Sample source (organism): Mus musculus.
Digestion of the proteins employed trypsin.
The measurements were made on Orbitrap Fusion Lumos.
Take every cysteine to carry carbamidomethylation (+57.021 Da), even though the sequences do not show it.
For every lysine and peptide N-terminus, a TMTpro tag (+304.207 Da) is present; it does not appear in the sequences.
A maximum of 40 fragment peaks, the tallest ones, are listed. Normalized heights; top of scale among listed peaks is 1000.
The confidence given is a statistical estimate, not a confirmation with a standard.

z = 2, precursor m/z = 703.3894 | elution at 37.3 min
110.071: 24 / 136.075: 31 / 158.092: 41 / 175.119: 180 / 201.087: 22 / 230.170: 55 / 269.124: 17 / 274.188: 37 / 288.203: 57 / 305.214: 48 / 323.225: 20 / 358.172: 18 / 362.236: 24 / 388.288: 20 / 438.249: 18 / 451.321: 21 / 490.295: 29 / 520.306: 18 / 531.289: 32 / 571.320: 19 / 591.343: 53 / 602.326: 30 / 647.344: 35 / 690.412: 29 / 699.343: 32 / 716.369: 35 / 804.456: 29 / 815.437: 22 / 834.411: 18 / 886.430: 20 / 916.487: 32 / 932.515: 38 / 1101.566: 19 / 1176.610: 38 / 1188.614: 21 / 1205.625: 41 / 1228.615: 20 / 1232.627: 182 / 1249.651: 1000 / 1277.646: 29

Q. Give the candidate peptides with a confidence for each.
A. GQTVNAGVAER
Est. probability: 99%
Alternative assignments: none

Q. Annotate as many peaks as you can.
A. {"175.119": "y1", "531.289": "y5", "602.326": "y6", "716.369": "y7", "815.437": "y8", "916.487": "y9", "362.236": "b1", "490.295": "b2", "591.343": "b3", "690.412": "b4", "804.456": "b5", "932.515": "b7", "158.092": "y1-NH3", "358.172": "y3-NH3", "699.343": "y7-NH3", "305.214": "tag ion"}

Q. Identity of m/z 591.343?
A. The ion b3 accounts for m/z 591.343: the first 3 residues (GQT), charge 1+.

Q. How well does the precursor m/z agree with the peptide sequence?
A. With a calculated m/z of 703.3896, the error comes to -0.2 ppm.